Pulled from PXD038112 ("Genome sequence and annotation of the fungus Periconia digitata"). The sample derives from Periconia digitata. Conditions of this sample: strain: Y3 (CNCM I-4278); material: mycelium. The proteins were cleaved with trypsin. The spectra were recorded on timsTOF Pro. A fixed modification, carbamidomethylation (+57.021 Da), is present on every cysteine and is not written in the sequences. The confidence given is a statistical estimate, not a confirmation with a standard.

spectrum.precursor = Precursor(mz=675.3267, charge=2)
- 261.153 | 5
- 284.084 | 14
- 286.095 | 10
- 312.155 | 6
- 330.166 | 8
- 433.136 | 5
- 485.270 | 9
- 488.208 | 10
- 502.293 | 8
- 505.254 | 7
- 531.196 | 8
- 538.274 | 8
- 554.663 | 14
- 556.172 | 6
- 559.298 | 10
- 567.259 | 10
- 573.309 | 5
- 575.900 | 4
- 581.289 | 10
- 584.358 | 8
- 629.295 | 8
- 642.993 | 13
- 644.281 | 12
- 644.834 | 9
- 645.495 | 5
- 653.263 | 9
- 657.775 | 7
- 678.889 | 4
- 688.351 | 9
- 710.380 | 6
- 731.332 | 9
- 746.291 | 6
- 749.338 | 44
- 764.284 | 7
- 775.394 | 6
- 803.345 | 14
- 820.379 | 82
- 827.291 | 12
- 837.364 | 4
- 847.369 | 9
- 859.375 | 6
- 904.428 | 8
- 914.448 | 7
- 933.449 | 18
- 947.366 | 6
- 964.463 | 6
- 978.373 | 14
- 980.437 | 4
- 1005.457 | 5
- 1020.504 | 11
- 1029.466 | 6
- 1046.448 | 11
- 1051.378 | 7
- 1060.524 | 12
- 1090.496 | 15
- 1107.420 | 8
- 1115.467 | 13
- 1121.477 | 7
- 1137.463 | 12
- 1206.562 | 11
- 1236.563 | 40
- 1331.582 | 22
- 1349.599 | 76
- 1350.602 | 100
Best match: LTDSLASSQGENK
How sure: almost certain, 99%
Other possibilities: nothing close
Mods: none
Formula: C54H92N16O24
Error: -6.1 ppm
Intensity explained: 29%
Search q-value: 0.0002
Protein: Monopolin complex subunit Csm1/Pcs1 C-terminal domain-containing protein (PDIGIT_LOCUS10263, A0A9W4UKU4)
Protein's organism: Periconia digitata
Precursor neutral mass: 1348.639 Da
Order not shown by the fragments: T2-D3, Q9-E11, N12-K13
Ion assignments:
ion	m/z
y2	261.153
b3-H2O	312.155
b3	330.166
b7	688.351
y7-H2O	731.332
y7	749.338
b8	775.394
y8-NH3	803.345
y8	820.379
y9	933.449
y10	1020.504
y12	1236.563